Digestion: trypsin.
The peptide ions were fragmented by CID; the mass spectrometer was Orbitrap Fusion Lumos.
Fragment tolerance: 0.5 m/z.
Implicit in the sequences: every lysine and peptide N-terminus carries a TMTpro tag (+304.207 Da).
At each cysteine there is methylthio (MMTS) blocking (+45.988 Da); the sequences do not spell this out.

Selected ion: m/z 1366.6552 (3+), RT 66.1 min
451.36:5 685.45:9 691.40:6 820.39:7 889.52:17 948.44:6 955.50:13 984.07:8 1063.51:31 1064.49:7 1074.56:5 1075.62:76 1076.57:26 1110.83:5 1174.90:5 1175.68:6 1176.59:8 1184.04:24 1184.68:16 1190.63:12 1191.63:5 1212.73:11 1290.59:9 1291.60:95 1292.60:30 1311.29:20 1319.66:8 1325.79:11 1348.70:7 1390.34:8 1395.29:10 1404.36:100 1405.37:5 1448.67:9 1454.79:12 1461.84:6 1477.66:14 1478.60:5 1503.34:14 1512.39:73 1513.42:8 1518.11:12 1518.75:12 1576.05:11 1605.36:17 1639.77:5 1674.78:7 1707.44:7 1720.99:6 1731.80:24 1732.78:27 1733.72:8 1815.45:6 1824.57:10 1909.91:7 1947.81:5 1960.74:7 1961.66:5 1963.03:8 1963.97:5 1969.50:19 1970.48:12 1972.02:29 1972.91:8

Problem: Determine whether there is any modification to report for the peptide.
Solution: No modification to report.

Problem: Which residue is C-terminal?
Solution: Residue: lysine (K).

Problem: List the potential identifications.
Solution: QEEEQDLDGEKGPSSEGPEEEDGEGFSFK 99%

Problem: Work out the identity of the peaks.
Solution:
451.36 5 y1
685.45 9 y3
691.40 6 b3
820.39 7 b4
889.52 17 y5
948.44 6 b5
955.50 13 b11++
984.07 8 b12++
1063.51 31 b6
1064.49 7 b6 iso1
1074.56 5 none
1075.62 76 y7
1076.57 26 y7 iso1
1110.83 5 none
1174.90 5 none
1175.68 6 none
1176.59 8 b7
1184.04 24 b16++
1184.68 16 none
1190.63 12 y8
1191.63 5 y8 iso1
1212.73 11 b17++
1290.59 9 none
1291.60 95 b8
1292.60 30 b8 iso1
1311.29 20 y19++
1319.66 8 y9
1325.79 11 b19++
1348.70 7 b9
1390.34 8 b20++
1395.29 10 y21-H2O++
1404.36 100 y21++
1405.37 5 none
1448.67 9 y10
1454.79 12 b21++
1461.84 6 y22++
1477.66 14 b10
1478.60 5 b10 iso1
1503.34 14 b22-H2O++
1512.39 73 b22++
1513.42 8 none
1518.11 12 y23++
1518.75 12 none
1576.05 11 y24++
1605.36 17 b24++
1639.77 5 y25++
1674.78 7 y12
1707.44 7 b26++
1720.99 6 none
1731.80 24 y13
1732.78 27 y13 iso1
1733.72 8 none
1815.45 6 b28-H2O++
1824.57 10 b28++ or y28-H2O++
1909.91 7 b11
1947.81 5 y15
1960.74 7 none
1961.66 5 none
1963.03 8 none
1963.97 5 none
1969.50 19 none
1970.48 12 none
1972.02 29 none
1972.91 8 none

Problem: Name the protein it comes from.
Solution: Matrix-remodeling-associated protein 7 (MXRA7, P84157), residues 114 to 142.

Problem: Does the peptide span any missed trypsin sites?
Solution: 1, on the C-terminal side of K11.

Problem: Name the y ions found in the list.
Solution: y1, y3, y5, y7, y8, y9, y10, y12, y13, y15, y19, y21, y22, y23, y24 and y25.